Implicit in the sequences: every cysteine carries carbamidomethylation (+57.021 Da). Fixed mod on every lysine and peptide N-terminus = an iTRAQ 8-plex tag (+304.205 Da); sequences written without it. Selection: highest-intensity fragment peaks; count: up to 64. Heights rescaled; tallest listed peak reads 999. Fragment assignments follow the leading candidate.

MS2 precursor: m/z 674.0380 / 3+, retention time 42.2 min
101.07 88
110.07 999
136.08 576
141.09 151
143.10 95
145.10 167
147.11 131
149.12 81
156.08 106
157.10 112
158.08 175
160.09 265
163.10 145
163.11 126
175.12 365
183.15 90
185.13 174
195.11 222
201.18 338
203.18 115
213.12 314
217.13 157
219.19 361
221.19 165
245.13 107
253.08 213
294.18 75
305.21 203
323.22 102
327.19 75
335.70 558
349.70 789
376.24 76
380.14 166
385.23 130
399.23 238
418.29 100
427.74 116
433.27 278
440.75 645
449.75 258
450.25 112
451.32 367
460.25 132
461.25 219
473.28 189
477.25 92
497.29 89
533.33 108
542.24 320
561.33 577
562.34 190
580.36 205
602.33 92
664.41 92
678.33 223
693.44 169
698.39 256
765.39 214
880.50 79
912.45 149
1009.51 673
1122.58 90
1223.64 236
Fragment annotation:
- 110.07: imm. H
- 349.70: b3++
- 1009.51: y8+
- 440.75: b5-H2O++
- 561.33: b2+
- 136.08: imm. Y
- 175.12: y1+
- 433.27: b1+
- 449.75: b5++
- 698.39: b3+
- 399.23: b4++
- 1223.64: y10+
- 765.39: y6+
- 473.28: y4+
- 217.13: int PF-CO
- 912.45: y7+
- 533.33: a2+
- 245.13: int PF
- 602.33: y5+
- 1122.58: y9+
- 497.29: b6-H2O++
- 101.07: imm. Q
- 880.50: b5-H2O+
First choice: QQHVTLPFYEGQLR - high, 99%
Modifications: only the fixed ones | Calculated monoisotopic mass: 2019.0845 Da | Precursor error: +3.8 ppm | Bond coverage: 11 of 13 | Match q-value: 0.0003 | Precursor neutral mass: 2019.092 Da | Residues whose order the peaks leave open: G11-L13

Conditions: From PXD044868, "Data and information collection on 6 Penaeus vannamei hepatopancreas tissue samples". The sample was obtained from Penaeus vannamei. Experimental condition: material: hepatopancreas; treatment: white spot syndrome virus infection; time: 12 h post infection. For digestion, trypsin was used. These spectra were measured on Q Exactive HF.